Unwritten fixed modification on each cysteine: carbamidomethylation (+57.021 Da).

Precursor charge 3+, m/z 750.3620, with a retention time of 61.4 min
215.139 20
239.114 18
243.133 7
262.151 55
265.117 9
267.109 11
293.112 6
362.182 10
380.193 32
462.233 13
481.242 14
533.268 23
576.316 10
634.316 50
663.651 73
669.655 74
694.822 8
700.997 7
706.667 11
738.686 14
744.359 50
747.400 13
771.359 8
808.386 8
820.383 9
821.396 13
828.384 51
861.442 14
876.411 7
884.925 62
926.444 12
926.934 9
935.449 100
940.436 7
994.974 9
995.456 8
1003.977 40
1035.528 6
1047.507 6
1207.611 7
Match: LEHTINNLSASGENLTAAESR and a sodium ion in place of a proton (+21.982 Da), position not fixed by the fragments
Probability correct: 0.90
Species: Bacillus subtilis; Precursor neutral mass: 2248.064 Da
Peak labels: 262.151: y2, 462.233: y4, 533.268: y5, 634.316: y6, 747.400: y7, 861.442: y8, 771.359: y15(2+), 828.384: y16(2+), 884.925: y17(2+), 935.449: y18(2+), 1003.977: y19(2+), 669.655: y19(3+), 243.133: b2, 380.193: b3, 481.242: b4, 694.822: b13(2+), 808.386: b15(2+), 876.411: y17-17(2+), 926.444: y18-18(2+), 926.934: y18-17(2+), 994.974: y19-18(2+), 362.182: b3-18, 576.316: b5-18, 215.139: a2, 744.359: parent-18(3+), 239.114: internal HT, 267.109: internal EH

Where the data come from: Organisms in this study: Escherichia coli and Bacillus subtilis subsp. subtilis 6051-HGW. Sample conditions: strain: ATCC 6051; material: cells; medium: Bacillus minimal medium with glucose; treatment: glucose-2-13C labeling; dose: 0% 13C2 glucose (natural abundance). Digest: trypsin. The peptide ions were fragmented by HCD; the mass spectrometer was Q Exactive Plus.